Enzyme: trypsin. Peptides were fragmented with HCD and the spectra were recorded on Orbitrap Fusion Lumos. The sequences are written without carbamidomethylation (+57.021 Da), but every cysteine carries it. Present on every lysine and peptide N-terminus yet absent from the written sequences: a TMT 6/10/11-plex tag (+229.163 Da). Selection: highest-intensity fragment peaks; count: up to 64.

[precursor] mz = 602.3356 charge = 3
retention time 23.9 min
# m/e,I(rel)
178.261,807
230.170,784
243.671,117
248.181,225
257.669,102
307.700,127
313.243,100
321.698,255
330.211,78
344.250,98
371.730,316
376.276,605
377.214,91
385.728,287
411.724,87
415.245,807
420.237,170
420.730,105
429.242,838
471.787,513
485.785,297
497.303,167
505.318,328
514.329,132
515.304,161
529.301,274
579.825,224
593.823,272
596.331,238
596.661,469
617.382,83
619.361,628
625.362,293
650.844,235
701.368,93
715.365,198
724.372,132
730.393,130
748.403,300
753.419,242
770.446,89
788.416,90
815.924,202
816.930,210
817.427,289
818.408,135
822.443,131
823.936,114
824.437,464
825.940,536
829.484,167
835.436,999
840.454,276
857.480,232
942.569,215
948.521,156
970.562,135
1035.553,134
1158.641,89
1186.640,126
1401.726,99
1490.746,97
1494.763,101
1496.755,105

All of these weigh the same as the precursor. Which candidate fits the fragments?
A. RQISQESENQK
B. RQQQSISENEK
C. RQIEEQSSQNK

Candidate B: RQQQSISENEK. Ion types: b and y; matched: 4 for A, 21 for B and 4 for C.

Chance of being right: 99%
Interpreted peaks:
y1 376.276
y2 505.318
y3 619.361
y4 748.403
y5 835.436
y6 948.521
y7 1035.553
b2 514.329
b2++ 257.669
b3++ 321.698
b4 770.446
b4++ 385.728
b5 857.480
b5++ 429.242
b6 970.562
b6++ 485.785
b7++ 529.301
b8 1186.640
b8++ 593.823
b9++ 650.844
b10++ 715.365
y4-H2O 730.393
y5-H2O 817.427
y5-NH3 818.408
y10-H2O 1401.726
y10-H2O++ 701.368
b2-NH3 497.303
b3-NH3 625.362
b4-NH3 753.419
b4-NH3++ 377.214
b5-NH3 840.454
b5-H2O++ 420.237
b5-NH3++ 420.730
a5 829.484
a6 942.569
a8 1158.641
prec-H2O+++ 596.331
prec-NH3+++ 596.661
cleaved tag 230.170